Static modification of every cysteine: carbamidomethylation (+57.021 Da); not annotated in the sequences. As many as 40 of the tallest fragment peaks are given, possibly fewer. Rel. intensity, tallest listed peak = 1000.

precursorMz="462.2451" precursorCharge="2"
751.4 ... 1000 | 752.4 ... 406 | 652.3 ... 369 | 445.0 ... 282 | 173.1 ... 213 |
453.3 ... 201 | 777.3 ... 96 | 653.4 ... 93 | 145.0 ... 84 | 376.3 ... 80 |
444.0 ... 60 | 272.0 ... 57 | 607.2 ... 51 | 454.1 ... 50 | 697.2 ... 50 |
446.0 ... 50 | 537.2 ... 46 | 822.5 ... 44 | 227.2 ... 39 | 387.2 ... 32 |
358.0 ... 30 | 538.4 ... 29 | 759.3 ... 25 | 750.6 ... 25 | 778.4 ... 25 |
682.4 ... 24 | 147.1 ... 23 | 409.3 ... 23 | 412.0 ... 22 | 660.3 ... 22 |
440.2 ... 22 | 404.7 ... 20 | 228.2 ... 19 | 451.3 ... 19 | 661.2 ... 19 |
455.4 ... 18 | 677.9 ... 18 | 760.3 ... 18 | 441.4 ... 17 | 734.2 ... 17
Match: TAVDQYVK
Confidence: confident
Runners-up: none in contention
Elemental formula: C41H66N10O14
Monoisotopic mass: 922.4760 Da
Mass error: -0.4 ppm
Matched intensity: 76%
Cleavages seen: 6 of 7
Species: Ceratopteris richardii
Precursor neutral mass: 922.476 Da
Order not shown by the fragments: Y6-V7
Peak annotations: 145.0 is a2; 147.1 is y1; 173.1 is b2; 272.0 is b3; 376.3 is y6^2+; 387.2 is b4; 409.3 is y3; 453.3 is precursor-H2O^2+; 537.2 is y4; 652.3 is y5; 653.4 is y5 isotope; 660.3 is b6-H2O; 751.4 is y6; 752.4 is y6 isotope; 759.3 is b7-H2O; 777.3 is b7; 778.4 is b7 isotope; 822.5 is y7

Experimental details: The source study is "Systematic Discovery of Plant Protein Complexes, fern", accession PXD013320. Origin (species): Ceratopteris richardii. Recorded for this sample: run type: fraction series; material: frond extract; extract: native extract, size exclusion chromatography. Protease used: trypsin. The instrument in this experiment was Orbitrap Fusion. Expect fragment mass errors of up to 0.5 m/z.